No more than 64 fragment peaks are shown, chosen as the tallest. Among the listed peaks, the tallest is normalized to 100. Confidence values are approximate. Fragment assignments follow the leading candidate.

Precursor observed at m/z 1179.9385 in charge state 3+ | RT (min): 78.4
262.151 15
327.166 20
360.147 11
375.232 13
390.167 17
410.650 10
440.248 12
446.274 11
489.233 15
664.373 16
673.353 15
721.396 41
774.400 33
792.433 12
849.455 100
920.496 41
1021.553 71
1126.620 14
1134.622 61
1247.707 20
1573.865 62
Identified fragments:
  262.151 y2
  327.166 internal-APTG
  375.232 y3
  390.167 internal-PEY
  440.248 internal-PTGAI
  446.274 y4
  489.233 internal-PEYV
  664.373 y6
  673.353 b6
  721.396 y7
  774.400 b7
  792.433 y8
  849.455 y9
  920.496 y10
  1126.620 b11
  1134.622 y12
  1247.707 y13
  1573.865 y17
Candidate peptides:
1. LAPEYVTPGVVYLC(cam)SDEAPTGAILTAGAGAFALSR 90%
Calculated mass: 3536.7861 Da; Error: +2.1 ppm; Share of listed intensity explained: 85%; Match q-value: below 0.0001; Taxon: Caulobacter vibrioides

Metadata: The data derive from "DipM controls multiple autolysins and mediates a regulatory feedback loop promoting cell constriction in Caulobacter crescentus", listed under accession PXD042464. This sample is of Caulobacter vibrioides origin. Sample conditions: strain: NA1000 derivative; material: cells; extract: anti-FLAG co-immunoprecipitation after formaldehyde crosslinking. Peptides were produced with trypsin as the protease. Fragment spectra were generated by HCD and measured on Q Exactive Plus.